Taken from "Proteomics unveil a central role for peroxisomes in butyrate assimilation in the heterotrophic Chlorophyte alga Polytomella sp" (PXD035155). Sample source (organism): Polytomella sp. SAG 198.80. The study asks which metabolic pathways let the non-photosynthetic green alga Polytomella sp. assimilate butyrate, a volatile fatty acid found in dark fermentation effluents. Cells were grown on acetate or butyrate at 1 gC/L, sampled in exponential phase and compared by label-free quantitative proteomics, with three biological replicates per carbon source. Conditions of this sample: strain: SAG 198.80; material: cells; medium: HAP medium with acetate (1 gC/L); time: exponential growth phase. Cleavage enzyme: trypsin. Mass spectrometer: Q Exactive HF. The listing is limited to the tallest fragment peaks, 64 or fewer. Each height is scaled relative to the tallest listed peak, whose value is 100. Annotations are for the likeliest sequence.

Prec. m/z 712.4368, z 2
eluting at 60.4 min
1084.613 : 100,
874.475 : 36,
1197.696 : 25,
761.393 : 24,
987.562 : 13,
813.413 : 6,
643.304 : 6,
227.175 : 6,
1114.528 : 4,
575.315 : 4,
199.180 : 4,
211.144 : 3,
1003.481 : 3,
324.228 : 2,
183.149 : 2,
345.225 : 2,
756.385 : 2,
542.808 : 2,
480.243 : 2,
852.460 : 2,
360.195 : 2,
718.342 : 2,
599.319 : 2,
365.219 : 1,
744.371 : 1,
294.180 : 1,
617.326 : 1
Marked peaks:
y(3): 345.225
y(5): 575.315
y(6): 761.393
y(7): 874.475
y(8): 987.562
y(9): 1084.613
y(9)^2+: 542.808
y(10): 1197.696
b(2): 227.175
y(6)-NH3: 744.371
a(2): 199.180
internal LP-CO: 183.149
internal LP: 211.144
internal ILP: 324.228
Candidates:
#1 IILPIIWTEGIR	0.99
Mods: none
Calculated monoisotopic mass: 1422.8599 Da
Intensity explained: 87%
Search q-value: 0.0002
Protein: Squalene monooxygenase (PPAR00522_LOCUS14785, A0A7S0YK51)
Precursor neutral mass: 1422.859 Da